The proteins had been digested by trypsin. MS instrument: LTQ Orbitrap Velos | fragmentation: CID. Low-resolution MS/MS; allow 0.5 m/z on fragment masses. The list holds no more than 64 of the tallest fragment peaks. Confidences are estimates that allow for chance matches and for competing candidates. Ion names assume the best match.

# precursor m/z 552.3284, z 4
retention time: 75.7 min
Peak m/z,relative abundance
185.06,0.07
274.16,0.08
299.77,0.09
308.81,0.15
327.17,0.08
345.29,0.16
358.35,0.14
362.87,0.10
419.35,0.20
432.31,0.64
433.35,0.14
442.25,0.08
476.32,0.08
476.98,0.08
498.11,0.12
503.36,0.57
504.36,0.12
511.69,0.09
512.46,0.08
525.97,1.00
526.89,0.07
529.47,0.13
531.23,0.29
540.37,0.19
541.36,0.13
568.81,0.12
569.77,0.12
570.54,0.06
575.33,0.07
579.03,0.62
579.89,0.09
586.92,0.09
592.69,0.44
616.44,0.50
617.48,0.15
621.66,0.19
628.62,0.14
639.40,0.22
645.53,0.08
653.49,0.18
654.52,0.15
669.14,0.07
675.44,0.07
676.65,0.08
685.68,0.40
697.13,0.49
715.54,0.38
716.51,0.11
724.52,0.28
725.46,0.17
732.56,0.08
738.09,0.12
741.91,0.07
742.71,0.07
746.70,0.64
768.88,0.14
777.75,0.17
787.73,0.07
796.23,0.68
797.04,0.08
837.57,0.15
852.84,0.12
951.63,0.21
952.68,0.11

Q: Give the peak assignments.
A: 274.16: y2 +VR, 345.29: y3 +A, 432.31: y4 +S, 503.36: y5 +A, 616.44: y6 +I, 308.81: y6 2+, 715.54: y7 +V, 358.35: y7 2+, 529.47: y10 2+ +NEV, 579.03: y11 2+ +V, 628.62: y12 2+ +V, 685.68: y13 2+ +N, 741.91: y14 2+ +L, 777.75: y15 2+ +A, 185.06: b2 +AL, 540.37: b6, 653.49: b7 +I, 724.52: b8 +A, 837.57: b9 +L, 951.63: b10 +N, 476.32: b10 2+, 525.97: b11 2+ +V, 575.33: b12 2+ +V, 697.13: b14 2+ +NE, 746.70: b15 2+ +V, 796.23: b16 2+ +V, 852.84: b17 2+ +I, 433.35: y4 M+1, 504.36: y5 M+1, 617.48: y6 M+1, 716.51: y7 M+1, 725.46: b8 M+1, 952.68: b10 M+1

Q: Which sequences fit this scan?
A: ALGAQVIALNVVNEVVIASAVR (confidence 0.99)